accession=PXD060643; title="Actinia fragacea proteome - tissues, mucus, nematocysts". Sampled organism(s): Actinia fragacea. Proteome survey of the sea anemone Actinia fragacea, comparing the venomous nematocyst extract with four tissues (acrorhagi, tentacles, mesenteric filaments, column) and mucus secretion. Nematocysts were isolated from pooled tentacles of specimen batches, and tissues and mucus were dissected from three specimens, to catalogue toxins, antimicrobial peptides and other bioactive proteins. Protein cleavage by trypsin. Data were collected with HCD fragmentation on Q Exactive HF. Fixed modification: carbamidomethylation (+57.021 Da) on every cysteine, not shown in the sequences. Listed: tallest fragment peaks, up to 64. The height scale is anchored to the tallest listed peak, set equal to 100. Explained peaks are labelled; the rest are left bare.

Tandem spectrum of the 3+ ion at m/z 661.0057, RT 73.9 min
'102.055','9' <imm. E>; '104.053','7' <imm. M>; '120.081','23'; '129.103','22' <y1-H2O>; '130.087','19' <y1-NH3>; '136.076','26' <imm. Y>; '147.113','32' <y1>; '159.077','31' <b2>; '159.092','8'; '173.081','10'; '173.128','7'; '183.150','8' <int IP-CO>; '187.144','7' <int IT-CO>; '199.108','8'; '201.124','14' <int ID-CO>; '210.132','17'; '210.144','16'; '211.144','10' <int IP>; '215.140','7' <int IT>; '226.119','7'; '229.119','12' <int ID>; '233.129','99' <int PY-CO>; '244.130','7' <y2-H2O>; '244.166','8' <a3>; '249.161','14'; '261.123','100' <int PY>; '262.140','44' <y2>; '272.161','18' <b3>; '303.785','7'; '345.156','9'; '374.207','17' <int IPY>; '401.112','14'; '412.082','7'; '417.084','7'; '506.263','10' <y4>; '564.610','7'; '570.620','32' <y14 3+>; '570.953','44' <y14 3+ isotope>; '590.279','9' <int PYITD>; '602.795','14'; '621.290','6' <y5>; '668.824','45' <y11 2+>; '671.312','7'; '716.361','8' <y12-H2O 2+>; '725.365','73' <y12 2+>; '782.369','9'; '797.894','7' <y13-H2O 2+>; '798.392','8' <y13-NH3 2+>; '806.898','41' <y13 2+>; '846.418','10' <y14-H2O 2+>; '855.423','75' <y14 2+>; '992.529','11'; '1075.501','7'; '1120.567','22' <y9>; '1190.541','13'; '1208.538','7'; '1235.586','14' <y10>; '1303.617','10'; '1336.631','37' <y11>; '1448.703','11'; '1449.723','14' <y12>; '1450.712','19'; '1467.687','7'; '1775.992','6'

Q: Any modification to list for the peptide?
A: None.

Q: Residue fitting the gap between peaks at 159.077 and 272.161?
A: They sit 113.084 apart, and that matches leucine or isoleucine (L/I) (residue mass 113.084).

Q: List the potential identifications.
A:
1. TGIPYITDETIRDMIDK | confident